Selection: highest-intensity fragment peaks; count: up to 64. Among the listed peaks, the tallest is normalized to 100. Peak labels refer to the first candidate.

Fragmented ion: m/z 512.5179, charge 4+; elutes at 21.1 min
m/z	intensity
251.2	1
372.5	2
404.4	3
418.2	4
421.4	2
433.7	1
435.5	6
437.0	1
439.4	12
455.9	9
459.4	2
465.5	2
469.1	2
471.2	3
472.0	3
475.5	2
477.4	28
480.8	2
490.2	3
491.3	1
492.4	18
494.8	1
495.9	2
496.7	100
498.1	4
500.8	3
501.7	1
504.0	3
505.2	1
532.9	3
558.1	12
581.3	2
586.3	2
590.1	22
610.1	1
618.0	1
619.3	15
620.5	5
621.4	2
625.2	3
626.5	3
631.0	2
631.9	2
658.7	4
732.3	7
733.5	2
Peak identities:
ion	m/z
y6²⁺	532.9
y7²⁺	590.1
y8³⁺	439.4
y9³⁺	477.4
b2	490.2
b3	619.3
b4	732.3
b6²⁺	492.4
b2 isotope	491.3
b3 isotope	620.5
Best hit: [TMT6plex]-MEELHNQEM[Oxidation]QK[TMT6plex]R
Reliability: 99%
Could also be: n/a
Modified residues: a TMT 6/10/11-plex tag on the N-terminus, oxidation on M9 and a TMT 6/10/11-plex tag on K11
Explained intensity: 37%
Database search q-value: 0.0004
Source protein: Splicing factor, proline- and glutamine-rich (SFPQ, P23246)
Protein positions: 549-560
Protein's organism: Homo sapiens
Residues the ladder does not order: M1-E2, Q7-R12

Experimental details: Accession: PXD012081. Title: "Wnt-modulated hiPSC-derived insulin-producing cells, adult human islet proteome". The material is from Homo sapiens. Protease used: trypsin. Run on Orbitrap Fusion, fragmented with CID. The fragment scans are low resolution (about ±0.5 m/z).